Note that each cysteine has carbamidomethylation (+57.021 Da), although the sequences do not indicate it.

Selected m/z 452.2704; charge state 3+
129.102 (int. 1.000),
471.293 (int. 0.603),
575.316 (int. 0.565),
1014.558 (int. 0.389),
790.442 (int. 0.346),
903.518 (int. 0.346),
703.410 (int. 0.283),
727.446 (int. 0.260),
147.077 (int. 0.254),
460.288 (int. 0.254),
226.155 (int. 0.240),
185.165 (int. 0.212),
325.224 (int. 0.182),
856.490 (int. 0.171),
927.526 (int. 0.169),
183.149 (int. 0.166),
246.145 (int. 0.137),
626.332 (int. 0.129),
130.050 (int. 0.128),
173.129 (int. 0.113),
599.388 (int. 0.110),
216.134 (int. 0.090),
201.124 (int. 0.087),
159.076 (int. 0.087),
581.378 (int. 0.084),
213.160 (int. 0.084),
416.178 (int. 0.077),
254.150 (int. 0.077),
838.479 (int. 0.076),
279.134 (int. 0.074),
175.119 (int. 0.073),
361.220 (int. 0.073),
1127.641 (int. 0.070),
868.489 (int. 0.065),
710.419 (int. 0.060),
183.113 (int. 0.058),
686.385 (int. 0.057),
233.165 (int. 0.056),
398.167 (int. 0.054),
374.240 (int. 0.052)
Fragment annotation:
147.077  y1 +Q
246.145  y2 +V
374.240  y3 +K
471.293  y4 +P
599.388  y5 +K
727.446  y7 +GA
856.490  y8 +E
927.526  y9 +A
1014.558  y10 +S
1127.641  y11 +I
130.050  y1-NH3
710.419  y7-NH3
838.479  y8-H2O
325.224  internal PKV
Candidate: KVISAEGAKPKVQ - 90%
Modified residues: none
Theoretical neutral mass: 1353.7980 Da
Error: -6.4 ppm
Intensity explained: 36%
Bond coverage: 10 of 12
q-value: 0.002
From protein: Heat shock protein hsp-1 (hsp-1, P09446)
Residues: 93-105
Species: Caenorhabditis elegans
Measured neutral mass: 1353.789 Da
Specificity: one end was not made by the enzyme

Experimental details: The origin of the sample is Caenorhabditis elegans. Conditions of this sample: strain: syp-4::ha(ie29); gfp::cosa-1(meIs8); genotype: HA-tagged SYP-4, GFP-tagged COSA-1; material: meiotic nuclei from germline; time: young adult (48 hours after L1); medium: peptone-enriched nematode growth medium with E. coli OP50; treatment: bait: anti-HA antibody (SYP-4::HA); extract: anti-HA immunoprecipitation, in-gel digestion. Protease for the digest: chymotrypsin.